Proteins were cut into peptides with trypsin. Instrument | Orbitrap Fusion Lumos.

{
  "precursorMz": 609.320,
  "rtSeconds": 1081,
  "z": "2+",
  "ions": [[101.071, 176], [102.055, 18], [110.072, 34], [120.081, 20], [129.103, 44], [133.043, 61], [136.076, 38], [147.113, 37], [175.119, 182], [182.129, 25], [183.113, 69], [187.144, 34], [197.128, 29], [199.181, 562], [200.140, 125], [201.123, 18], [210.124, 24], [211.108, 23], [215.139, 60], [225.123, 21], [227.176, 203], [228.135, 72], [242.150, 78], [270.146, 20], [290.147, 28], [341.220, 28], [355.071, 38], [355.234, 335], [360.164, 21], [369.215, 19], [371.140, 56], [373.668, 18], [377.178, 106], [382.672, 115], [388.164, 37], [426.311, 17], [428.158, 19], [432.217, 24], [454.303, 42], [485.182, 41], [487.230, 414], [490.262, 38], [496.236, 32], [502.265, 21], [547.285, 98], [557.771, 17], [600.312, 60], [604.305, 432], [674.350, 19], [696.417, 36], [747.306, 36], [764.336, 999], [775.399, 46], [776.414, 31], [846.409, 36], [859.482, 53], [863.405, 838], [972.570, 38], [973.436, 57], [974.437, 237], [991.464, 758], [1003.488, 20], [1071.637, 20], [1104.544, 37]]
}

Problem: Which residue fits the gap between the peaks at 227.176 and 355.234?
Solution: Between the peaks lies a gap of 128.058, matching glutamine (Q), for which the residue mass is 128.059.

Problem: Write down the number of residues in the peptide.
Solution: The peptide is 11 residues long.

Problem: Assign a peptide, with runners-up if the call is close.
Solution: LIQVC(+57.02)GGLSDR
Estimated probability: 99%

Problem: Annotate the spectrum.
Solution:
- y7, 764.336
- y8, 863.405
- y9, 991.464
- a2, 199.181
- y6, 604.305
- y9-H2O^2, 487.230
- b3, 355.234
- y9-NH3, 974.437
- b2, 227.176
- y1, 175.119
- Imm-Q, 101.071
- int QV-CO, 200.140
- y7^2, 382.672
- y3, 377.178
- y5, 547.285
- int IQ, 242.150
- int QV, 228.135
- int LS-H2O, 183.113
- Imm-C(cam), 133.043
- precursor-H2O^2, 600.312
- b4, 454.303
- y4, 490.262
- y10, 1104.544
- int QVC(+57.02), 388.164
- y7-NH3, 747.306
- y9^2, 496.236
- y2, 290.147
- int IQV, 341.220
- int LS, 201.123
- y7-H2O^2, 373.668
- a4, 426.311

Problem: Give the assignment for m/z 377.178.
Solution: The peak at m/z 377.178 comes from y3, that is, the last 3 residues (SDR), charge 1+.

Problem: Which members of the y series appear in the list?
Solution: y1, y2, y3, y4, y5, y6, y7, y8, y9 and y10.